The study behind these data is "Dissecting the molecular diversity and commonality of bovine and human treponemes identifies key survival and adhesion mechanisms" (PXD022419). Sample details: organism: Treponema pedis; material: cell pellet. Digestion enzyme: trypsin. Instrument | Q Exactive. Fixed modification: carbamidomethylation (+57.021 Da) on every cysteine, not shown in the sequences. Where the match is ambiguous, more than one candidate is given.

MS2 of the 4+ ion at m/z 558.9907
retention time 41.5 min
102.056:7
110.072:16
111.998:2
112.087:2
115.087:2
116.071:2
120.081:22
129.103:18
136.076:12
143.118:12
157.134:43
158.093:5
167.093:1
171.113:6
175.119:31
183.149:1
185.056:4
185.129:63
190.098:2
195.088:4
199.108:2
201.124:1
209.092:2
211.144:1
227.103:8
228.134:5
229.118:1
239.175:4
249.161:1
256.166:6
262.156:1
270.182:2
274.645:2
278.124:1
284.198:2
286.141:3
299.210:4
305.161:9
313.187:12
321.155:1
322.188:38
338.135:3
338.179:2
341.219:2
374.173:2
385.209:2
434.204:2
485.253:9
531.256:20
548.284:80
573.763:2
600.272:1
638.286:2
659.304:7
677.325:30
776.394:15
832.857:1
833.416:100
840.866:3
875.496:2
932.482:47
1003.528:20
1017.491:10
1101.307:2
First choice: DNEGHGFSNEENRFDFYR
Confidence: 99%
Mods: none; Molecular formula: C96H129N29O34; Calculated mass: 2231.9257 Da; Mass error: +3.6 ppm; Share of listed intensity explained: 15%; Cleavages seen: 7 of 17; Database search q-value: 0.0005; Protein: Peptidase S9 prolyl oligopeptidase active sitedomain-containing protein (TPE_2272, S6A4T1); Location: 605-622; Observed mass: 2231.934 Da; Stretches of unproven order: D1-H5, G6-N9, E11-R13, D15-F16
Peak assignments:
y1	175.119
F immonium	120.081
H immonium	110.072
Y immonium	136.076
E immonium	102.056
y1-NH3	158.093
y13^2	840.866
R-NH3 immonium	112.087
y2	338.179
y5^2	374.173
y9^2	638.286
y8^2	573.763
y2-NH3	321.155
y4	600.272